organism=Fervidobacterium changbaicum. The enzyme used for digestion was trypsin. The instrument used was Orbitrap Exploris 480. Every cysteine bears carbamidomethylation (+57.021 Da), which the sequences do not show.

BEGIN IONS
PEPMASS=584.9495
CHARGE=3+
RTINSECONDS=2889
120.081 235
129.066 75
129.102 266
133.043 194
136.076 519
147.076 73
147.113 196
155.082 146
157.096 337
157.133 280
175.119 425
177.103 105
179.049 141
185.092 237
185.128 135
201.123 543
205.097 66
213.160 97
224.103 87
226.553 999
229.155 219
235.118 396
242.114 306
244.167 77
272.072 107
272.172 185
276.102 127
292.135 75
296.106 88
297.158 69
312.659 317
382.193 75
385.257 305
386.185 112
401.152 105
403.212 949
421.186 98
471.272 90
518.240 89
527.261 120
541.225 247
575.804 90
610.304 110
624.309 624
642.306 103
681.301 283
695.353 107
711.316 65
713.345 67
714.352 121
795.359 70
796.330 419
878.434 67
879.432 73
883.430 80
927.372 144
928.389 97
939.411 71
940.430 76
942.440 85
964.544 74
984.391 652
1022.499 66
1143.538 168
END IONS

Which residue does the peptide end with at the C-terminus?
The residue is lysine (K).

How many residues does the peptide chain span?
16 residues.

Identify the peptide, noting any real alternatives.
DIPHFPYSTAPGHEGK
Estimated confidence: 99%

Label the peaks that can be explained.
120.08 [immonium F], 129.10 [y1-H2O], 136.08 [immonium Y], 147.11 [y1], 201.12 [a2], 312.66 [y6++], 421.19 [internal PGHE], 527.26 [y5], 610.30 [b5], 624.31 [y6], 642.31 [b12++], 695.35 [y7], 714.35 [y13++], 883.43 [y9], 1143.54 [y11]

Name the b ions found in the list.
b5 and b12.

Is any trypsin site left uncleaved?
Zero missed sites.

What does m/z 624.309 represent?
At m/z 624.309: y6, corresponding to the last 6 residues (PGHEGK), charge 1+.